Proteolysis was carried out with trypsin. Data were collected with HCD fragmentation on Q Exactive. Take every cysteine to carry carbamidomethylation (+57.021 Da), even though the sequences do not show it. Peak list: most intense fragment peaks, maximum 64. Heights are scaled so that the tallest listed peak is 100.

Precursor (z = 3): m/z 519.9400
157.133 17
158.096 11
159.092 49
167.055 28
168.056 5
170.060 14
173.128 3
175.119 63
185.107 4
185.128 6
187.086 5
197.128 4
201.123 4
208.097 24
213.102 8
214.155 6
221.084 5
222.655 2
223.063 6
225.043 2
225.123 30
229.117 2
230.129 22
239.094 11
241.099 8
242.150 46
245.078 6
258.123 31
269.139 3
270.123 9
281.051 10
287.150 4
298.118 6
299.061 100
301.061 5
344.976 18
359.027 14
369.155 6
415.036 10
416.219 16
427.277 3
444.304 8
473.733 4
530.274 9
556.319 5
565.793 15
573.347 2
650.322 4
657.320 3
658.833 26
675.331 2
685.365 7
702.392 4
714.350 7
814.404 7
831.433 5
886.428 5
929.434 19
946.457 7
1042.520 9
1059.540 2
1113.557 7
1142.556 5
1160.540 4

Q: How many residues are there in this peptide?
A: Residues: 12.

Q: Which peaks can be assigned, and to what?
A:
ion	m/z
y1+ +R	175.119
y3+ +LR	444.304
y3++	222.655
y4+ +E	573.347
y5+ +E	702.392
y6+ +E	831.433
y6++	416.219
y7+ +D	946.457
y7++	473.733
y8+ +I	1059.540
y8++	530.274
y9++ +A	565.793
y10++ +W	658.833
b2+ +LQ	242.150
y3-NH3+	427.277
y4-NH3+	556.319
y5-NH3+	685.365
y6-NH3+	814.404
y7-NH3+	929.434
y8-NH3+	1042.520
y9-NH3+	1113.557
y10-NH3++	650.322
y11-NH3++	714.350
b2-NH3+	225.123
a2+	214.155
int. AI-CO	157.133
int. AI	185.128
int. ID-CO	201.123
int. ID	229.117
int. WA-CO	230.129
int. DE	245.078
int. WA	258.123
imm. W	159.092

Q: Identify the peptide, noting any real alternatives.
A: LQWAIDEEELRR (near certain, 99%)

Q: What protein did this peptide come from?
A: PH and SEC7 domain-containing protein 1 (Psd, Q5DTT2), residues 708 to 719.

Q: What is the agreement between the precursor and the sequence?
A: Referenced to the computed m/z of 519.9388, the error is +2.2 ppm.